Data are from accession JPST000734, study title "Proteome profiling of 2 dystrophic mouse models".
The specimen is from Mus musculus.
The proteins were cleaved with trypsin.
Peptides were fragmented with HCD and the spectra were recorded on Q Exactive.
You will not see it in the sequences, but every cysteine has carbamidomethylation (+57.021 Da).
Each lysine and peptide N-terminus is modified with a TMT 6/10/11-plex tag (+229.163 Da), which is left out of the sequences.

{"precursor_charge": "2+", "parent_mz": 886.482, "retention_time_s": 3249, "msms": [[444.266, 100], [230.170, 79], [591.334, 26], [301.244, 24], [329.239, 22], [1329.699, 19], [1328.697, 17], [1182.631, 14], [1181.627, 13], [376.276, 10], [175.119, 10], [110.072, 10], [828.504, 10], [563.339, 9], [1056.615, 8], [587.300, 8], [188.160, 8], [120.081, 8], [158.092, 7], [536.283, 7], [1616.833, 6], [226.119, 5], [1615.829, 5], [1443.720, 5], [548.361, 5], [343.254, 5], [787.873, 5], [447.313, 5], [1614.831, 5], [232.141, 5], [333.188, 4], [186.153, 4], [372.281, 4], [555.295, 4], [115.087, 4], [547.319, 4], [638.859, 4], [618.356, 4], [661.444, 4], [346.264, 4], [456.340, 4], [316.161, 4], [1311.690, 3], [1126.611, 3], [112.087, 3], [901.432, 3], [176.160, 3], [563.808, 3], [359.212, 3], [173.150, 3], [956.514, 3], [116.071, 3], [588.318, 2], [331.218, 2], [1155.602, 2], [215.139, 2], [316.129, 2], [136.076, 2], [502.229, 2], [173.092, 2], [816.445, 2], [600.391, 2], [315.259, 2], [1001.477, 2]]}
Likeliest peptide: VDFPQD(-18.01)QLATLTGR
Estimated confidence: good, 85%
Modifications: dehydration on D6; Molecular formula: C76[13C]4H127N20[15N]O24; Theoretical neutral mass: 1770.9467 Da; Matched intensity: 69%; Backbone bonds with an ion: 9 of 13; Organism: Mus musculus; Order not fixed by the main ion series: P4-Q5, D6-L8, T10-L11
Interpreted peaks:
112.09 → imm(R-NH3)
120.08 → imm(F)
158.09 → y1-NH3
173.09 → internal-AT
175.12 → y1
215.14 → internal-TL
226.12 → internal-PQ
230.17 → whole tag
232.14 → y2
301.24 → a1
316.16 → y3-NH3
329.24 → b1
333.19 → y3
444.27 → b2
547.32 → y5
563.34 → a3
591.33 → b3
618.36 → y6
816.45 → b5
956.51 → y9
1181.63 → y11
1182.63 → y11 13C
1328.70 → y12
1329.70 → y12 13C
1443.72 → y13